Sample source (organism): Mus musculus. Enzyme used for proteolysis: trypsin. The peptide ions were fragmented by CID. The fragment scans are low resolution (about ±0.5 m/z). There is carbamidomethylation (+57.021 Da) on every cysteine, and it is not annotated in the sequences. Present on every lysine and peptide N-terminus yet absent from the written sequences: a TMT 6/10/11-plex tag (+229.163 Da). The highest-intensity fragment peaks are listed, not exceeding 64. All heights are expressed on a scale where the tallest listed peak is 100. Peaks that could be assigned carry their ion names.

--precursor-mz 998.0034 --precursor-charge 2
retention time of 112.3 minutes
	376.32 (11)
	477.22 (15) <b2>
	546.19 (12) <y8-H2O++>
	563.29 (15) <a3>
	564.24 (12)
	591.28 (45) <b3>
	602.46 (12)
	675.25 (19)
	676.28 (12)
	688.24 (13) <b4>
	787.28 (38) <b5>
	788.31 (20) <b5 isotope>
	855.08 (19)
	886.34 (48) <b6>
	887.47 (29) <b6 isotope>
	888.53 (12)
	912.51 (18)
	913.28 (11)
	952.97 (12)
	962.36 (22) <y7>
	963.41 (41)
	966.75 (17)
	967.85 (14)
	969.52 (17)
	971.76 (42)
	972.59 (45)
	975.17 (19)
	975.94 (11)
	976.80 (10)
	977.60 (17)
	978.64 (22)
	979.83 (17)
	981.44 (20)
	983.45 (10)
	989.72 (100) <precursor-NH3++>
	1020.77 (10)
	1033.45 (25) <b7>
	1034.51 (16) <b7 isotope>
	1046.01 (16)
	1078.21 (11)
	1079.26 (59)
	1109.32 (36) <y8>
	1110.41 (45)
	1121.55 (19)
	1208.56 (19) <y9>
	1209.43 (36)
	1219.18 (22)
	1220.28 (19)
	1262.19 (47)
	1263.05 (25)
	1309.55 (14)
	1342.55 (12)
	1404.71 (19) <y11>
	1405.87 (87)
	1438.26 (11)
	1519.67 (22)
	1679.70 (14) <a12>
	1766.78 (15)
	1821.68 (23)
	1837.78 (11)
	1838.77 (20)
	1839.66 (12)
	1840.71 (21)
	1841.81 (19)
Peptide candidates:
1) SCNPVVFSFYNYLR (good, 90%)
PTMs: only the fixed ones
Formula: C90[13C]4H136N21[15N]O24S
Calculated mass: 1993.9923 Da
Mass error: -0.0 ppm
Explained intensity: 32%
Cleavages seen: 6 of 13
From protein: DmX-like protein 2 (Dmxl2, Q8BPN8)
Observed mass: 1993.992 Da
Order taken from the database: S1-C2, S8-R14